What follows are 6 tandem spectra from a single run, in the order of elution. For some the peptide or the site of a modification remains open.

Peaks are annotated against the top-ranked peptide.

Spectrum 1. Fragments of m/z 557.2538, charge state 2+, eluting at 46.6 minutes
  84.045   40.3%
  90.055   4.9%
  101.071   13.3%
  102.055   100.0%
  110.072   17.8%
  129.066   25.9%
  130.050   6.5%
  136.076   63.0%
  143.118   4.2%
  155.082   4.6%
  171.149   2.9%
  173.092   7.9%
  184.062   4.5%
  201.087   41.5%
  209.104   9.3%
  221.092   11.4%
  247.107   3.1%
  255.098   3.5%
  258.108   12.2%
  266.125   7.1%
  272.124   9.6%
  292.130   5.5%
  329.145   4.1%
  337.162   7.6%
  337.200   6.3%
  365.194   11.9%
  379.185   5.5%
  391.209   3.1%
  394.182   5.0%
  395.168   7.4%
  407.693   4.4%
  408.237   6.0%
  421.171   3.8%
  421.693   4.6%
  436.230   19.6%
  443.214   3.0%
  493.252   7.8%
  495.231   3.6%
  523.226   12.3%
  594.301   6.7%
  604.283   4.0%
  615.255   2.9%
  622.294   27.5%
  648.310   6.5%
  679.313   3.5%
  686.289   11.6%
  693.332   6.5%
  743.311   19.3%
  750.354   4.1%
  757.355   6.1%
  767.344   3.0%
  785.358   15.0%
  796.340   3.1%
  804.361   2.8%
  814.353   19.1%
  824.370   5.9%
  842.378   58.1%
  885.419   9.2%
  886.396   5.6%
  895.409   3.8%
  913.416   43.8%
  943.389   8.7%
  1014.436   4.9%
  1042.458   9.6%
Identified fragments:
796.340,y6
895.409,y7
1042.458,y8
679.313,b6
84.045,E-H2O immonium
102.055,E immonium
Matches:
- AFVVDM(ox)MER: uncertain, 60%
- AFVVDMM(ox)ER: outside chance, 25%
Species: Homo sapiens

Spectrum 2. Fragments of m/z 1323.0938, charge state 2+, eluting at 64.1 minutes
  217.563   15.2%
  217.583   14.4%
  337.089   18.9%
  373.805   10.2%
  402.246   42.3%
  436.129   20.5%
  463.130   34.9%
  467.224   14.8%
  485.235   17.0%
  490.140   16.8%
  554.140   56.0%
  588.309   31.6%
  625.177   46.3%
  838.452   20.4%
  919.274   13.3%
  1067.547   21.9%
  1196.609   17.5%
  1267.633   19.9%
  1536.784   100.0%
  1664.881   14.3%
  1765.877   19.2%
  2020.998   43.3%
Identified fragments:
402.246,y3
588.309,y5
838.452,y7
1196.609,y10
1267.633,y11
1536.784,y14
1765.877,y16
2020.998,y19
337.089,b2
554.140,b4
625.177,b5
490.140,b4-CH4SO
436.129,internal-M(ox)C(cam)GA
485.235,internal-PSATQ
Matches:
- (ac)-M(ox)M(ox)C(cam)GAPSATQPATAETQHIADQVR: probable, 90%
Molecular formula: C106H173N33O40S3 | Precursor mass error: +1.9 ppm | Backbone bonds with an ion: 10 of 23 | Species: Homo sapiens

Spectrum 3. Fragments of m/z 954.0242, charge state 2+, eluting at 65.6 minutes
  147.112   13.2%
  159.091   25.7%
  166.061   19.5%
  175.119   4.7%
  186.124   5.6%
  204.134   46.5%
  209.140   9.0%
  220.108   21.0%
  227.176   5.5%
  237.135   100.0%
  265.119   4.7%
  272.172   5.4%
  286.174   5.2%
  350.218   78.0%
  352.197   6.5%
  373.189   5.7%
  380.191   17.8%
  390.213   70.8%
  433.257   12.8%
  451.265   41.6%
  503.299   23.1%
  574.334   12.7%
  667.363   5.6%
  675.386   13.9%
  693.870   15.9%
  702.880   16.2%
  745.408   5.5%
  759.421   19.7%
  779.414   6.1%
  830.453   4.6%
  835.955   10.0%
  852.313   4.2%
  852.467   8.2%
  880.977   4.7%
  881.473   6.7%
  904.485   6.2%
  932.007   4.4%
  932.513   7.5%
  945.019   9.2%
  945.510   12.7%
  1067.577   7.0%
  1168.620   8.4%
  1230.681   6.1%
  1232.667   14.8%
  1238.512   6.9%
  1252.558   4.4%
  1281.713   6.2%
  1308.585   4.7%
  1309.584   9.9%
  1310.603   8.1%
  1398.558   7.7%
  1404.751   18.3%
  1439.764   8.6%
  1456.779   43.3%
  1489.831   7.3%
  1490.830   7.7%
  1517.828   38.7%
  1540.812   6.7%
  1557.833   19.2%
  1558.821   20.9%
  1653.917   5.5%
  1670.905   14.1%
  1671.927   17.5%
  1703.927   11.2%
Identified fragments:
175.119,y1
1232.667,y9
1557.833,y12
779.414,y12++
1670.905,y13
835.955,y13++
904.485,y14++
237.135,b2
350.218,b3
675.386,b6
1490.830,b12
1540.812,y12-NH3
1653.917,y13-NH3
209.140,a2
945.019,precursor-H2O++
945.510,precursor-NH3++
159.091,W immonium
Matches:
- VHLPEVRVQVWFQNR: probable, 90%
Molecular formula: C88H135N27O21 | Precursor mass error: +0.7 ppm | Backbone bonds with an ion: 6 of 14 | Species: Homo sapiens

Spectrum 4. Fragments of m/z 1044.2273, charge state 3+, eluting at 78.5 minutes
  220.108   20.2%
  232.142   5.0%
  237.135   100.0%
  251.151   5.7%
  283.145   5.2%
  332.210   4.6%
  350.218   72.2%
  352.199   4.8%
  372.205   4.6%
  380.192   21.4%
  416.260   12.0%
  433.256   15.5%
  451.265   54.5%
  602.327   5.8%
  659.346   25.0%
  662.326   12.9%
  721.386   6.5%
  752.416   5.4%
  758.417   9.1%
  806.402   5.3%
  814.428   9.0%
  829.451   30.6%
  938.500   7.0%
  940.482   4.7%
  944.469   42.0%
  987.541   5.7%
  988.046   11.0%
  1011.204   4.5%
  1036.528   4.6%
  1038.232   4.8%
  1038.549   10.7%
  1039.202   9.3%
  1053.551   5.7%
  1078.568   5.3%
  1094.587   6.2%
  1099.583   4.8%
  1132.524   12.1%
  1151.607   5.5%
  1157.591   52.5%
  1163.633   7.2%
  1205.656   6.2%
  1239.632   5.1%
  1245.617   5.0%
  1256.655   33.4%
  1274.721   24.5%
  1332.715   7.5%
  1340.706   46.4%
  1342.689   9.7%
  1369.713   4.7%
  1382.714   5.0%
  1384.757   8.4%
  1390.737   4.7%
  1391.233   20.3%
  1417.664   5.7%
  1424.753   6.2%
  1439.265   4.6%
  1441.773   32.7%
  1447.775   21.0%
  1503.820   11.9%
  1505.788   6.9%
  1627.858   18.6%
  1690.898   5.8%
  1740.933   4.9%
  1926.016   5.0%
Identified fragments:
232.142,y2
416.260,y4
602.327,y6
659.346,y7
758.417,y8
829.451,y9
944.469,y10
1157.591,y12
1256.655,y13
1384.757,y14
1441.773,y15
721.386,y15++
1627.858,y16
814.428,y16++
1740.933,y17
1926.016,y19
1340.706,y26++
1391.233,y27++
1447.775,y28++
1011.204,y29+++
237.135,b2
350.218,b3
451.265,b4
806.402,b7
1205.656,b11
1390.737,b13
1503.820,b14
752.416,b14++
987.541,b18++
1151.607,b21++
1239.632,y13-NH3
1424.753,y15-NH3
1382.714,y27-NH3++
1439.265,y28-NH3++
332.210,b3-H2O
433.256,b4-H2O
1038.232,precursor-H2O+++
1038.549,precursor-NH3+++
251.151,internal-HL
352.199,internal-HLT
372.205,internal-WGK
988.046,b18++ M+1
Matches:
- VHLTPEEKTAVNALWGKVNVDAVGGEALGR: secure, 99%
Molecular formula: C138H224N40O43 | Precursor mass error: +0.9 ppm | Backbone bonds with an ion: 19 of 29 | Species: Homo sapiens

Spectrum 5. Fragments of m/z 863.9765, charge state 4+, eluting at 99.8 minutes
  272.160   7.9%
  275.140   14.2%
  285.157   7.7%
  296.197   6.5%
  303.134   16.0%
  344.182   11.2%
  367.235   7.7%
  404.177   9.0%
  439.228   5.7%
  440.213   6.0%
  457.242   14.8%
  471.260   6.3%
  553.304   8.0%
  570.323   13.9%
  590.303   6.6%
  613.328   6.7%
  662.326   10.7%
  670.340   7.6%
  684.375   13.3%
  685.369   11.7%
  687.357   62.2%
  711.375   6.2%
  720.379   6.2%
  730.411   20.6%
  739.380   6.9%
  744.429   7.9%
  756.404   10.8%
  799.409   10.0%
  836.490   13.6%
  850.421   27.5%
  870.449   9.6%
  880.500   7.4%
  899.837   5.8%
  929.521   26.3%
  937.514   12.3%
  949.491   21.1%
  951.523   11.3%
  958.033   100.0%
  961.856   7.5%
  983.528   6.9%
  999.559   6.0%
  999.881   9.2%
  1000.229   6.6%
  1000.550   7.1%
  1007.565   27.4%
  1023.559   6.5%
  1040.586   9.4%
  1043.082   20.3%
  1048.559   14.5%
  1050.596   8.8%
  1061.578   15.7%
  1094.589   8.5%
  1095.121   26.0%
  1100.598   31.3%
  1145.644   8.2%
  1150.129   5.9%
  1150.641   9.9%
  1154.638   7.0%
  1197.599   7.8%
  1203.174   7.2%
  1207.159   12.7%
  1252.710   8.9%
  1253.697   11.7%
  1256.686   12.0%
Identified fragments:
590.303,y4
687.357,y5
344.182,y5++
850.421,y6
949.491,y7
1048.559,y8
744.429,y12++
836.490,y14++
929.521,y16++
958.033,y17++
1007.565,y18++
1043.082,y19++
1100.598,y20++
1150.129,y21++
1207.159,y22++
1256.686,y23++
899.837,y25+++
961.856,y26+++
999.559,y27+++
272.160,b3
457.242,b5
570.323,b6
756.404,b7
471.260,b9++
1040.586,b10
1154.638,b11
1253.697,b12
720.379,b14++
983.528,b20++
1203.174,b24++
1252.710,b25++
670.340,y5-NH3
439.228,b5-H2O
440.213,b5-NH3
553.304,b6-NH3
739.380,b7-NH3
1023.559,b10-NH3
711.375,b14-H2O++
285.157,internal-AVN
1150.641,y21++ M+1
Matches:
- TAVNALWGKVNVDAVGGEALGRLLVVYPWTQR: secure, 99%
Molecular formula: C158H250N44O43 | Precursor mass error: +1.2 ppm | Backbone bonds with an ion: 19 of 31 | Species: Homo sapiens

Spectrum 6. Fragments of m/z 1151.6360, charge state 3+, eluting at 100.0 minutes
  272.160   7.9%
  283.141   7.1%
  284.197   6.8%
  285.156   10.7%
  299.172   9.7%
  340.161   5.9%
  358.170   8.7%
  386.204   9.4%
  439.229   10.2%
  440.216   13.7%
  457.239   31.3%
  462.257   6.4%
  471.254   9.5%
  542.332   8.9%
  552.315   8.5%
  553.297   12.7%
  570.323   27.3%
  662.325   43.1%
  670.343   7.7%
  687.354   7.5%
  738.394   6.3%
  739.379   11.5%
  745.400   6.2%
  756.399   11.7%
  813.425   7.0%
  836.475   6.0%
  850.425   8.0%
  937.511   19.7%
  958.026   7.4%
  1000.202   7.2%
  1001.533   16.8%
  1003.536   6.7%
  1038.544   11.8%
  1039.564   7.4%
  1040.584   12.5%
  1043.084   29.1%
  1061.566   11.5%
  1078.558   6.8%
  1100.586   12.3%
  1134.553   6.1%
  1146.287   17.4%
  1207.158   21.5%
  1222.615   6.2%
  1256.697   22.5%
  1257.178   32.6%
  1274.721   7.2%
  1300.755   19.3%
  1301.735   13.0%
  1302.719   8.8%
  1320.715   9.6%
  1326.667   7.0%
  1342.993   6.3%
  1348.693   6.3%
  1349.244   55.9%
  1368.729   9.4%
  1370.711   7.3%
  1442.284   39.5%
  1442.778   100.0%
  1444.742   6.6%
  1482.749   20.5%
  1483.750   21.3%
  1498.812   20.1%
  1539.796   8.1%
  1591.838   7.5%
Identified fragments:
687.354,y5
850.425,y6
1274.721,y10
836.475,y14++
958.026,y17++
1043.084,y19++
1100.586,y20++
1207.158,y22++
1256.697,y23++
1320.715,y24++
1349.244,y25++
1442.284,y26++
1498.812,y27++
272.160,b3
386.204,b4
457.239,b5
570.323,b6
756.399,b7
813.425,b8
1040.584,b10
1368.729,b13
670.343,y5-NH3
439.229,b5-H2O
440.216,b5-NH3
552.315,b6-H2O
553.297,b6-NH3
738.394,b7-H2O
739.379,b7-NH3
462.257,b9-H2O++
1003.536,b21-NH3++
285.156,internal-AVN
299.172,internal-NAL
1442.778,y26++ M+1
Matches:
- TAVNALWGKVNVDAVGGEALGRLLVVYPWTQR: probable, 90%
Molecular formula: C158H250N44O43 | Precursor mass error: +3.9 ppm | Backbone bonds with an ion: 15 of 31 | Species: Homo sapiens

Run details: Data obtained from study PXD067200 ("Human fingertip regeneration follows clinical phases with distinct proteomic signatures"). The analysed material came from Homo sapiens. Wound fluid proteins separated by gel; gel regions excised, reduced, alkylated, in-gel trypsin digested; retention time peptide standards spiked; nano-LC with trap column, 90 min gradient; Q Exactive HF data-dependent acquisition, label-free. Sample conditions: material: wound fluid; clinical group: fingertip amputation wound; treatment: silicone finger cap. The enzyme used for digestion was trypsin. Instrument of acquisition: Q Exactive HF.